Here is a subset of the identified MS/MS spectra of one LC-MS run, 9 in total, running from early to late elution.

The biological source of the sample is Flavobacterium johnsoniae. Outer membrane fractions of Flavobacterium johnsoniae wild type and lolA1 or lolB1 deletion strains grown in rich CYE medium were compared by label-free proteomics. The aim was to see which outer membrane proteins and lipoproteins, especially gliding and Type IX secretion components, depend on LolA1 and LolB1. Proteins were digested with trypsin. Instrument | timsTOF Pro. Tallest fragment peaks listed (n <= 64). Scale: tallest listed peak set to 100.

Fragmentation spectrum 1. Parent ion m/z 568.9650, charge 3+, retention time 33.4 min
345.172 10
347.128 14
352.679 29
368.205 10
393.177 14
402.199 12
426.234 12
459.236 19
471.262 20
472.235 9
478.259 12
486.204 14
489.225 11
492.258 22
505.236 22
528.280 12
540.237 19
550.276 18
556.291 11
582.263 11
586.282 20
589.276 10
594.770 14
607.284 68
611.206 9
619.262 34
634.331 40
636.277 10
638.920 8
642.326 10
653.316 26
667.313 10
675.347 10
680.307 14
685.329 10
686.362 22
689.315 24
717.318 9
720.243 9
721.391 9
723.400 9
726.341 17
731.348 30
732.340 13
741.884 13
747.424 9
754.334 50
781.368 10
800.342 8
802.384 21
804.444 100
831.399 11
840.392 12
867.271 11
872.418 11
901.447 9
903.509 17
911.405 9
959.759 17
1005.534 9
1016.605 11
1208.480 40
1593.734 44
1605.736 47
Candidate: MEKDNIAVGLDIGTTK
Confidence: 0.90
Backbone bonds with an ion: 5 of 15
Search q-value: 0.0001
Organism: Flavobacterium johnsoniae
Neutral mass: 1703.873 Da
Order taken from the database: M1-I6, D11-K16
Peak labels:
345.172 10 ?
347.128 14 ?
352.679 29 ?
368.205 10 ?
393.177 14 b(7)-NH3²⁺
402.199 12 ?
426.234 12 ?
459.236 19 ?
471.262 20 ?
472.235 9 ?
478.259 12 ?
486.204 14 b(4)-H2O
489.225 11 ?
492.258 22 ?
505.236 22 ?
528.280 12 ?
540.237 19 ?
550.276 18 ?
556.291 11 ?
582.263 11 ?
586.282 20 ?
589.276 10 ?
594.770 14 ?
607.284 68 ?
611.206 9 ?
619.262 34 ?
634.331 40 y(6)
636.277 10 ?
638.920 8 ?
642.326 10 ?
653.316 26 ?
667.313 10 ?
675.347 10 ?
680.307 14 ?
685.329 10 ?
686.362 22 ?
689.315 24 ?
717.318 9 ?
720.243 9 ?
721.391 9 ?
723.400 9 ?
726.341 17 ?
731.348 30 b(6)
732.340 13 ?
741.884 13 ?
747.424 9 y(7)
754.334 50 ?
781.368 10 ?
800.342 8 ?
802.384 21 b(7)
804.444 100 y(8)
831.399 11 ?
840.392 12 ?
867.271 11 ?
872.418 11 ?
901.447 9 b(8)
903.509 17 y(9)
911.405 9 ?
959.759 17 ?
1005.534 9 ?
1016.605 11 ?
1208.480 40 ?
1593.734 44 ?
1605.736 47 ?

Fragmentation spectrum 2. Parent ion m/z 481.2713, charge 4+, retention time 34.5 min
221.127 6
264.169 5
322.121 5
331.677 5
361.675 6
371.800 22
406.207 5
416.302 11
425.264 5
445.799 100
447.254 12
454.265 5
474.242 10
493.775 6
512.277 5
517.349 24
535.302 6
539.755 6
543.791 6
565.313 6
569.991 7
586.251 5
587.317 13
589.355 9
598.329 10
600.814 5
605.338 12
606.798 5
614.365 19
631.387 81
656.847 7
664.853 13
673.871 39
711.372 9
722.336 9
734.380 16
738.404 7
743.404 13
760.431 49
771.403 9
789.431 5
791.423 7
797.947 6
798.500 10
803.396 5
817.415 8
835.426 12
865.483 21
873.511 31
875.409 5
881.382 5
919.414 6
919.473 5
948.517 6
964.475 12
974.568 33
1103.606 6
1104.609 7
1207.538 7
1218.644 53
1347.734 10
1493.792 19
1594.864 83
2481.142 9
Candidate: ITITFKDETLENTIKR
Confidence: 0.99
Backbone bonds with an ion: 12 of 15
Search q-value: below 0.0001
Organism: Flavobacterium johnsoniae
Neutral mass: 1921.056 Da
Order taken from the database: I1-T2, I14-R16
Peak labels:
221.127 6 ?
264.169 5 ?
322.121 5 ?
331.677 5 ?
361.675 6 ?
371.800 22 ?
406.207 5 ?
416.302 11 y(3)
425.264 5 ?
445.799 100 ?
447.254 12 ?
454.265 5 ?
474.242 10 ?
493.775 6 ?
512.277 5 ?
517.349 24 y(4)
535.302 6 ?
539.755 6 ?
543.791 6 y(9)-NH3²⁺
565.313 6 ?
569.991 7 y(14)³⁺
586.251 5 ?
587.317 13 ?
589.355 9 ?
598.329 10 ?
600.814 5 y(10)-H2O²⁺
605.338 12 ?
606.798 5 ?
614.365 19 y(5)-NH3
631.387 81 y(5)
656.847 7 ?
664.853 13 y(11)-H2O²⁺
673.871 39 y(11)²⁺
711.372 9 ?
722.336 9 ?
734.380 16 ?
738.404 7 y(12)-H2O²⁺
743.404 13 y(6)-NH3
760.431 49 y(6)
771.403 9 ?
789.431 5 y(13)-NH3²⁺
791.423 7 ?
797.947 6 ?
798.500 10 ?
803.396 5 ?
817.415 8 ?
835.426 12 ?
865.483 21 b(15)-H2O²⁺
873.511 31 y(7)
875.409 5 ?
881.382 5 ?
919.414 6 ?
919.473 5 ?
948.517 6 b(8)
964.475 12 ?
974.568 33 y(8)
1103.606 6 y(9)
1104.609 7 y(9) M+1
1207.538 7 ?
1218.644 53 y(10)
1347.734 10 ?
1493.792 19 y(12)
1594.864 83 y(13)
2481.142 9 ?

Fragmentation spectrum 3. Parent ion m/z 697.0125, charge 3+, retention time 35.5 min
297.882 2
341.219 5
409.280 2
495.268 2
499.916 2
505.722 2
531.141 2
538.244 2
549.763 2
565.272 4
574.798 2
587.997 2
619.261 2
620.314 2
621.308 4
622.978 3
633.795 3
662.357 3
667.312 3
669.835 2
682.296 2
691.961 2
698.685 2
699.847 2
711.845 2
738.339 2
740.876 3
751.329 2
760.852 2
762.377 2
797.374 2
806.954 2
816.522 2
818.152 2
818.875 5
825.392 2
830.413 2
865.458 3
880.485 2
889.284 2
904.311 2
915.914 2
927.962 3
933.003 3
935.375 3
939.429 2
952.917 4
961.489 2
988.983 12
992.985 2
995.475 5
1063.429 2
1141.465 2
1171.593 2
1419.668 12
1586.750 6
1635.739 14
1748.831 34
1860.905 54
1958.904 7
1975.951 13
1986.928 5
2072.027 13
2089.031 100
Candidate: INILDTPGHKDFAEDTFR
Confidence: 0.90
Backbone bonds with an ion: 8 of 17
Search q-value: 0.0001
Organism: Flavobacterium johnsoniae
Neutral mass: 2088.016 Da
Order taken from the database: P7-F12, E14-R18
Peak labels:
297.882 2 ?
341.219 5 b(3)
409.280 2 ?
495.268 2 ?
499.916 2 ?
505.722 2 ?
531.141 2 ?
538.244 2 ?
549.763 2 ?
565.272 4 ?
574.798 2 ?
587.997 2 ?
619.261 2 ?
620.314 2 ?
621.308 4 y(16)³⁺
622.978 3 ?
633.795 3 ?
662.357 3 ?
667.312 3 y(5)
669.835 2 ?
682.296 2 ?
691.961 2 ?
698.685 2 ?
699.847 2 ?
711.845 2 ?
738.339 2 y(6)
740.876 3 ?
751.329 2 ?
760.852 2 y(13)²⁺
762.377 2 ?
797.374 2 ?
806.954 2 ?
816.522 2 ?
818.152 2 ?
818.875 5 ?
825.392 2 b(15)-NH3²⁺
830.413 2 ?
865.458 3 ?
880.485 2 ?
889.284 2 ?
904.311 2 ?
915.914 2 ?
927.962 3 ?
933.003 3 ?
935.375 3 ?
939.429 2 ?
952.917 4 ?
961.489 2 ?
988.983 12 ?
992.985 2 ?
995.475 5 ?
1063.429 2 ?
1141.465 2 ?
1171.593 2 ?
1419.668 12 y(12)
1586.750 6 ?
1635.739 14 y(14)
1748.831 34 y(15)
1860.905 54 ?
1958.904 7 y(17)-NH3
1975.951 13 y(17)
1986.928 5 ?
2072.027 13 ?
2089.031 100 precursor

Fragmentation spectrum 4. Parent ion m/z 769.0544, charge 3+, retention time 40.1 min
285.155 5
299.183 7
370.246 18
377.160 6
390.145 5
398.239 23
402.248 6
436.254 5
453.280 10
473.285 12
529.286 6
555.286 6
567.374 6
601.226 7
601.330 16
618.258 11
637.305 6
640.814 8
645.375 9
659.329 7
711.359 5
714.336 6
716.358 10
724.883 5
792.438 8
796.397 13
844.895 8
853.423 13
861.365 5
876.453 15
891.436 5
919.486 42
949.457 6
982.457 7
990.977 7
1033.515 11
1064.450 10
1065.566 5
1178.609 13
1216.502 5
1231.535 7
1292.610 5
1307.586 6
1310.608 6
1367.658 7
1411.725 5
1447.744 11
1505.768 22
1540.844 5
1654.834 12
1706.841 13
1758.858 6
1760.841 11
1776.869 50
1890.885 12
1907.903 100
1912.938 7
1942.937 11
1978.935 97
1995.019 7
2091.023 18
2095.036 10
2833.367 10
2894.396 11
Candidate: GGVLAMANSGPATNGSQFFITHK
Confidence: 0.90
Backbone bonds with an ion: 9 of 22
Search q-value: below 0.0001
Neutral mass: 2304.141 Da
Order taken from the database: G1-L4, S9-G10, P11-T13, N14-Q17, F19-K23
Peak labels:
285.155 5 ?
299.183 7 ?
370.246 18 a(5)
377.160 6 ?
390.145 5 ?
398.239 23 b(5)
402.248 6 ?
436.254 5 ?
453.280 10 ?
473.285 12 ?
529.286 6 b(6)
555.286 6 ?
567.374 6 ?
601.226 7 ?
601.330 16 ?
618.258 11 ?
637.305 6 ?
640.814 8 ?
645.375 9 y(5)
659.329 7 ?
711.359 5 ?
714.336 6 ?
716.358 10 ?
724.883 5 ?
792.438 8 y(6)
796.397 13 y(15)²⁺
844.895 8 y(16)-NH3²⁺
853.423 13 y(16)²⁺
861.365 5 ?
876.453 15 ?
891.436 5 ?
919.486 42 ?
949.457 6 ?
982.457 7 ?
990.977 7 ?
1033.515 11 ?
1064.450 10 ?
1065.566 5 ?
1178.609 13 y(10)
1216.502 5 ?
1231.535 7 ?
1292.610 5 ?
1307.586 6 ?
1310.608 6 ?
1367.658 7 b(16)-H2O
1411.725 5 ?
1447.744 11 y(13)
1505.768 22 ?
1540.844 5 ?
1654.834 12 ?
1706.841 13 ?
1758.858 6 y(17)-H2O
1760.841 11 ?
1776.869 50 y(17)
1890.885 12 y(18)-NH3
1907.903 100 y(18)
1912.938 7 ?
1942.937 11 ?
1978.935 97 y(19)
1995.019 7 ?
2091.023 18 ?
2095.036 10 ?
2833.367 10 ?
2894.396 11 ?
Probable co-eluting peptide: DIM(+15.99)QNPYWAINR [z=2] - 402.248 y(3), 473.285 y(4), 618.258 b(5), 919.486 y(7), 1064.450 b(8)

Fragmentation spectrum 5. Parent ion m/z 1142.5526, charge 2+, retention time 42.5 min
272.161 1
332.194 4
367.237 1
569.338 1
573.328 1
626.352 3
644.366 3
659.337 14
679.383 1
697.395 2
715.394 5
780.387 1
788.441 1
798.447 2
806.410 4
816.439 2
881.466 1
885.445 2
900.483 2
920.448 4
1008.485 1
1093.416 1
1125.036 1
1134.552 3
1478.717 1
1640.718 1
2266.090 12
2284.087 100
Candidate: GITITSAATTC(+57.02)TWNFPTEQGK
Confidence: 0.90
Backbone bonds with an ion: 9 of 20
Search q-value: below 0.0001
Organism: Flavobacterium johnsoniae
Neutral mass: 2283.091 Da
Order taken from the database: G1-T3, I4-S6, T10-W13, P16-E18, Q19-K21
Peak labels:
272.161 1 b(3)
332.194 4 y(3)
367.237 1 b(4)-H2O
569.338 1 ?
573.328 1 b(6)
626.352 3 b(7)-H2O
644.366 3 b(7)
659.337 14 y(6)
679.383 1 ?
697.395 2 b(8)-H2O
715.394 5 b(8)
780.387 1 ?
788.441 1 ?
798.447 2 b(9)-H2O
806.410 4 y(7)
816.439 2 b(9)
881.466 1 ?
885.445 2 ?
900.483 2 ?
920.448 4 y(8)
1008.485 1 ?
1093.416 1 ?
1125.036 1 ?
1134.552 3 ?
1478.717 1 b(14)
1640.718 1 y(14)
2266.090 12 ?
2284.087 100 precursor

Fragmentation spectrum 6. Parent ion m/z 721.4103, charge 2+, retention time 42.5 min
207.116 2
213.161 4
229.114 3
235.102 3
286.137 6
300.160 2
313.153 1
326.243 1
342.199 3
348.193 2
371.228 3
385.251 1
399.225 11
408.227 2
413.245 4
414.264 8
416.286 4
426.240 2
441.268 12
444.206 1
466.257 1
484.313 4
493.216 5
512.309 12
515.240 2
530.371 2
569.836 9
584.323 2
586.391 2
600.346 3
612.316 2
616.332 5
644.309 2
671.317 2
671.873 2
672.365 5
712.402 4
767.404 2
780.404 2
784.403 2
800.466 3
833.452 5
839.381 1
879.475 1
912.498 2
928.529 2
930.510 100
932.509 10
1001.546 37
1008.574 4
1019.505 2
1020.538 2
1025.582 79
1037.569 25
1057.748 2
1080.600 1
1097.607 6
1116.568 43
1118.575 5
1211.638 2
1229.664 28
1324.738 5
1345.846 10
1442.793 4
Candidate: VLIDAPC(+57.02)SGLGVLK
Confidence: 0.99
Backbone bonds with an ion: 8 of 13
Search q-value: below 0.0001
Neutral mass: 1440.806 Da
Order taken from the database: C7-S8, G9-L10, G11-K14
Peak labels:
207.116 2 ?
213.161 4 b(2)
229.114 3 ?
235.102 3 ?
286.137 6 ?
300.160 2 ?
313.153 1 ?
326.243 1 b(3)
342.199 3 internal LID
348.193 2 ?
371.228 3 ?
385.251 1 ?
399.225 11 ?
408.227 2 y(8)-H2O²⁺
413.245 4 ?
414.264 8 ?
416.286 4 y(4)
426.240 2 ?
441.268 12 b(4)
444.206 1 ?
466.257 1 ?
484.313 4 a(5)
493.216 5 ?
512.309 12 b(5)
515.240 2 ?
530.371 2 ?
569.836 9 ?
584.323 2 ?
586.391 2 y(6)
600.346 3 ?
612.316 2 ?
616.332 5 ?
644.309 2 ?
671.317 2 ?
671.873 2 y(13)²⁺
672.365 5 ?
712.402 4 precursor-H2O²⁺
767.404 2 ?
780.404 2 ?
784.403 2 ?
800.466 3 ?
833.452 5 y(8)
839.381 1 ?
879.475 1 ?
912.498 2 y(9)-H2O
928.529 2 ?
930.510 100 y(9)
932.509 10 ?
1001.546 37 y(10)
1008.574 4 ?
1019.505 2 ?
1020.538 2 ?
1025.582 79 ?
1037.569 25 ?
1057.748 2 ?
1080.600 1 ?
1097.607 6 ?
1116.568 43 y(11)
1118.575 5 ?
1211.638 2 y(12)-H2O
1229.664 28 y(12)
1324.738 5 y(13)-H2O
1345.846 10 ?
1442.793 4 ?

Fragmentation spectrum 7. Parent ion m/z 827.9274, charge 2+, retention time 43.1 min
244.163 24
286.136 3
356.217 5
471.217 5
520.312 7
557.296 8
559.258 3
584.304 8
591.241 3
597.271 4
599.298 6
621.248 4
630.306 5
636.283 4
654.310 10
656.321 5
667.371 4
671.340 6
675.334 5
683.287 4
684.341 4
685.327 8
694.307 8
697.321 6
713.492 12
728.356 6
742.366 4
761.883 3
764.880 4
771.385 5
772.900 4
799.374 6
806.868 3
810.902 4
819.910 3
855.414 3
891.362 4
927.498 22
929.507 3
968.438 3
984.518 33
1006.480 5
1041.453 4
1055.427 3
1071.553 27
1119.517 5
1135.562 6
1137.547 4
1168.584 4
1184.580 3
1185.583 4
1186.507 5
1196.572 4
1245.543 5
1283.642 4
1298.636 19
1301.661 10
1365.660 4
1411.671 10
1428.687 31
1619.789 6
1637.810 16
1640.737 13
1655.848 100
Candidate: LLENNSGPYFYIPK
Confidence: 0.99
Backbone bonds with an ion: 10 of 13
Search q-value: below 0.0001
Neutral mass: 1653.840 Da
Order taken from the database: P8-Y9, Y11-I12, P13-K14
Peak labels:
244.163 24 y(2)
286.136 3 ?
356.217 5 b(3)
471.217 5 internal LENN
520.312 7 y(4)
557.296 8 ?
559.258 3 ?
584.304 8 b(5)
591.241 3 ?
597.271 4 ?
599.298 6 ?
621.248 4 ?
630.306 5 ?
636.283 4 ?
654.310 10 b(6)-NH3
656.321 5 ?
667.371 4 y(5)
671.340 6 b(6)
675.334 5 ?
683.287 4 ?
684.341 4 internal PYFYI
685.327 8 ?
694.307 8 ?
697.321 6 ?
713.492 12 ?
728.356 6 b(7)
742.366 4 ?
761.883 3 ?
764.880 4 ?
771.385 5 y(13)²⁺
772.900 4 ?
799.374 6 ?
806.868 3 ?
810.902 4 ?
819.910 3 ?
855.414 3 ?
891.362 4 ?
927.498 22 y(7)
929.507 3 ?
968.438 3 ?
984.518 33 y(8)
1006.480 5 ?
1041.453 4 ?
1055.427 3 ?
1071.553 27 y(9)
1119.517 5 ?
1135.562 6 ?
1137.547 4 ?
1168.584 4 y(10)-NH3
1184.580 3 ?
1185.583 4 y(10)
1186.507 5 ?
1196.572 4 ?
1245.543 5 ?
1283.642 4 ?
1298.636 19 ?
1301.661 10 ?
1365.660 4 ?
1411.671 10 b(12)
1428.687 31 y(12)
1619.789 6 ?
1637.810 16 ?
1640.737 13 ?
1655.848 100 ?

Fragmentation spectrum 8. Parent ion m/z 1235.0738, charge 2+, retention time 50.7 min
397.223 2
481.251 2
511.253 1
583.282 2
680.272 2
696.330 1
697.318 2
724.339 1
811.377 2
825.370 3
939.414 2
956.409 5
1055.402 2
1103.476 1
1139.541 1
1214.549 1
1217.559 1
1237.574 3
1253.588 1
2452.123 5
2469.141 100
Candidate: GYFIDQSQSLNLFMQDANYSK
Confidence: 0.99
Backbone bonds with an ion: 11 of 20
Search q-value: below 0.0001
Neutral mass: 2468.133 Da
Order taken from the database: G1-I4, D5-Q6, S9-L10, D16-A17, N18-K21
Peak labels:
397.223 2 ?
481.251 2 b(4)
511.253 1 y(4)
583.282 2 ?
680.272 2 ?
696.330 1 ?
697.318 2 y(6)
724.339 1 b(6)
811.377 2 b(7)
825.370 3 y(7)
939.414 2 b(8)
956.409 5 y(8)
1055.402 2 ?
1103.476 1 y(9)
1139.541 1 b(10)
1214.549 1 ?
1217.559 1 ?
1237.574 3 ?
1253.588 1 b(11)
2452.123 5 ?
2469.141 100 precursor

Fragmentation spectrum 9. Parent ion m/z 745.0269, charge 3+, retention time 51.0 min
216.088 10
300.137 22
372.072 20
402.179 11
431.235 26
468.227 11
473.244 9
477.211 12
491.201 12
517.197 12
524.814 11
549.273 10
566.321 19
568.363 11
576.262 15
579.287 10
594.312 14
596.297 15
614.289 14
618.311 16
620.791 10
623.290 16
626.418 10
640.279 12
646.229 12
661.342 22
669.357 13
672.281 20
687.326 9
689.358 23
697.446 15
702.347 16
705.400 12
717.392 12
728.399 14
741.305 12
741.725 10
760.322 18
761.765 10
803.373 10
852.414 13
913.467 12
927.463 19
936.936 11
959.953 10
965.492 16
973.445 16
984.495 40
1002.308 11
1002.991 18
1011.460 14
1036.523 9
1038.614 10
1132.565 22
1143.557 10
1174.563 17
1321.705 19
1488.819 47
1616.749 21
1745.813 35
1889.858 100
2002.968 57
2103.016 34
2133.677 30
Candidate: MVLSGEGADELFGGYLYFHK
Confidence: 0.90
Backbone bonds with an ion: 8 of 19
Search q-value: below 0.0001
Neutral mass: 2232.059 Da
Order taken from the database: M1-V2, G7-F12, G14-L16, Y17-K20
Peak labels:
216.088 10 ?
300.137 22 ?
372.072 20 ?
402.179 11 ?
431.235 26 b(4)
468.227 11 ?
473.244 9 ?
477.211 12 ?
491.201 12 ?
517.197 12 ?
524.814 11 ?
549.273 10 ?
566.321 19 ?
568.363 11 ?
576.262 15 ?
579.287 10 ?
594.312 14 y(4)
596.297 15 ?
614.289 14 ?
618.311 16 ?
620.791 10 ?
623.290 16 ?
626.418 10 ?
640.279 12 ?
646.229 12 ?
661.342 22 ?
669.357 13 ?
672.281 20 ?
687.326 9 ?
689.358 23 ?
697.446 15 ?
702.347 16 ?
705.400 12 ?
717.392 12 ?
728.399 14 ?
741.305 12 ?
741.725 10 ?
760.322 18 ?
761.765 10 ?
803.373 10 ?
852.414 13 ?
913.467 12 ?
927.463 19 y(7)
936.936 11 y(17)-NH3²⁺
959.953 10 ?
965.492 16 ?
973.445 16 ?
984.495 40 y(8)
1002.308 11 ?
1002.991 18 ?
1011.460 14 ?
1036.523 9 ?
1038.614 10 ?
1132.565 22 ?
1143.557 10 ?
1174.563 17 ?
1321.705 19 ?
1488.819 47 ?
1616.749 21 y(14)
1745.813 35 y(15)
1889.858 100 y(17)
2002.968 57 y(18)
2103.016 34 ?
2133.677 30 ?